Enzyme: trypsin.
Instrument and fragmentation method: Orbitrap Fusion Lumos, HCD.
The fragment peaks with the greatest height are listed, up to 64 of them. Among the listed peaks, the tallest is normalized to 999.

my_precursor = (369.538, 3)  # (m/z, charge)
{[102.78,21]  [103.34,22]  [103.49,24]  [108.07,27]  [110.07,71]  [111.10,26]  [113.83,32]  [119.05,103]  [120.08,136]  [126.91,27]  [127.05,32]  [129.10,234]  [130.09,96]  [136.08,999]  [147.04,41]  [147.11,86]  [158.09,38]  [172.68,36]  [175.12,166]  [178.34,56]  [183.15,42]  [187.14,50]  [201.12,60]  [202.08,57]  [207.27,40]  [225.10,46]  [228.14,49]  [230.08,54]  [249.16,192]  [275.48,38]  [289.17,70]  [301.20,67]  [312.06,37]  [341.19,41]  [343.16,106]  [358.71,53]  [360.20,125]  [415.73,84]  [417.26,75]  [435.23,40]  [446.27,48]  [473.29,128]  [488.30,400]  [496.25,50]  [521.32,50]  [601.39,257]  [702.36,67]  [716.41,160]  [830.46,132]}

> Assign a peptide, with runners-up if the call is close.
YINDLANRK (almost certain, 99%)

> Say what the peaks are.
y1 at 147.11, y3 at 417.26, y4 at 488.30, y5 at 601.39, y5(2+) at 301.20, y6 at 716.41, y6(2+) at 358.71, y7 at 830.46, y7(2+) at 415.73, y1-H2O at 129.10, y1-NH3 at 130.09, a2 at 249.16, int. ND-CO at 202.08, int. IN at 228.14, int. ND at 230.08, int. IND at 343.16, immonium Y at 136.08